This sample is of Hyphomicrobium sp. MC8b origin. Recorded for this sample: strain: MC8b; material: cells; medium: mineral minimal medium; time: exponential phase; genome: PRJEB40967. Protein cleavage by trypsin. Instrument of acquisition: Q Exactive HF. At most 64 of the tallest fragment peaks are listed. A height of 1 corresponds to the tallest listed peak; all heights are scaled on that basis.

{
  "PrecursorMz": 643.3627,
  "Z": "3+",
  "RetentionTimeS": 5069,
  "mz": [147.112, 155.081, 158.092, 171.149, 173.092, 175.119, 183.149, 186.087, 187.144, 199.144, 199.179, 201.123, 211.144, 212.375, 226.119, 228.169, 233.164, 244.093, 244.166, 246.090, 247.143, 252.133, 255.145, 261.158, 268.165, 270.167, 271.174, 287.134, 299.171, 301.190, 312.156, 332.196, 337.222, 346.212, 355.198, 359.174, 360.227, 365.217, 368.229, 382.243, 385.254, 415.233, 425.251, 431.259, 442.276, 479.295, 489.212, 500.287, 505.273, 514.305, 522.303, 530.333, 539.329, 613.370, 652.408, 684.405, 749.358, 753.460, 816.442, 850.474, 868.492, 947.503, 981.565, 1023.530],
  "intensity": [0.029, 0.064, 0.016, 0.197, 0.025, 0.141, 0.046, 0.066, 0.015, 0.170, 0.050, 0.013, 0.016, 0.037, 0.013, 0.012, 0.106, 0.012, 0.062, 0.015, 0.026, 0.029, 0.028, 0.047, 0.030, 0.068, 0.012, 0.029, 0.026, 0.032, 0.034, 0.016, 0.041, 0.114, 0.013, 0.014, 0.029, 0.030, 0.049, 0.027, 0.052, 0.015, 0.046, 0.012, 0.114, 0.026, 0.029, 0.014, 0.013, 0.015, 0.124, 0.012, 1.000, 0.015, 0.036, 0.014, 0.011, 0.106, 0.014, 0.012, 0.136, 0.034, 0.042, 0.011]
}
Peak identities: y1 +R at 175.12; y3 +PL at 385.25; y4 +G at 442.28; y5 +P at 539.33; y5^2 at 270.17; y6 +I at 652.41; y7 +T at 753.46; y8 +D at 868.49; y9 +L at 981.57; b2 +VV at 199.14; b3 +F at 346.21; b5 +IA at 530.33; b9 at 947.50; y1-17 at 158.09; y2-17 at 271.17; y3-17 at 368.23; y4-17 at 425.25; y5-17 at 522.30; y8-18 at 850.47; b6-18 at 613.37; b7-18 at 684.41; a2 at 171.15; internal PG at 155.08; internal AT at 173.09; internal IP-28 at 183.15; internal AN at 186.09; internal IP at 211.14; internal FI-28 at 233.16; internal NM at 246.09; internal VF at 247.14; internal PGP at 252.13; internal FI at 261.16; internal IPG at 268.17; internal TAN at 287.13; internal FIA at 332.20; internal NML at 359.17; internal VFI at 360.23; internal IPGP at 365.22
Rank 1: VVFIATANMLDTIPGPLR
Confidence: very high, 99%
Explained intensity: 84%
Order not shown by the fragments: I4-A5, T6-M9, P16-L17